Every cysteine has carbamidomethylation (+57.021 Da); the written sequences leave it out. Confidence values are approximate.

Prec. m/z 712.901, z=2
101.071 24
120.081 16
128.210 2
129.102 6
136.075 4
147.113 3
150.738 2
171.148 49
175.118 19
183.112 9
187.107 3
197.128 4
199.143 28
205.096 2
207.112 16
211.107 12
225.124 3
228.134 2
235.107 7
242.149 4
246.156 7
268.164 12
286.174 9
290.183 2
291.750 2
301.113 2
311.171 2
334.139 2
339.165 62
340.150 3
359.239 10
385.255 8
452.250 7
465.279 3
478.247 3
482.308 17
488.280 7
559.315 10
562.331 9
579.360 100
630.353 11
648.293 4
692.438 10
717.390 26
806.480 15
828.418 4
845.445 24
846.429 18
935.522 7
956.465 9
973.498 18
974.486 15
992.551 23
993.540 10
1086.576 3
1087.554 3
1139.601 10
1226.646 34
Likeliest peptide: VVSFGENLPPPLR - confident
Elemental formula: C66H105N17O18
Theoretical neutral mass: 1423.7823 Da
Residues whose order the peaks leave open: P11-L12
Ion assignments: y5+ = 579.360; a2+ = 171.148; y11+ = 1226.646; b2+ = 199.143; y9+ = 992.551; y1+ = 175.118; b8+ = 846.429; y4+ = 482.308; F immonium = 120.081; int. SF-CO = 207.112; y7+ = 806.480; b3-H2O+ = 268.164; y6+ = 692.438; y10+ = 1139.601; y5-NH3+ = 562.331; b3+ = 286.174; y3+ = 385.255; int. SF = 235.107; y8+ = 935.522; b8-H2O+ = 828.418; int. VS = 187.107; y4-NH3+ = 465.279; int. NL = 228.134; int. GEN = 301.113; int. FG = 205.096; int. FGE = 334.139

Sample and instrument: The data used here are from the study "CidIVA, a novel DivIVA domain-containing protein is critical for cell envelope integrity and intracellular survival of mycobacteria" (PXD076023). Peptides were generated by digestion with trypsin. MS2 spectra: HCD, acquired on orbitrap.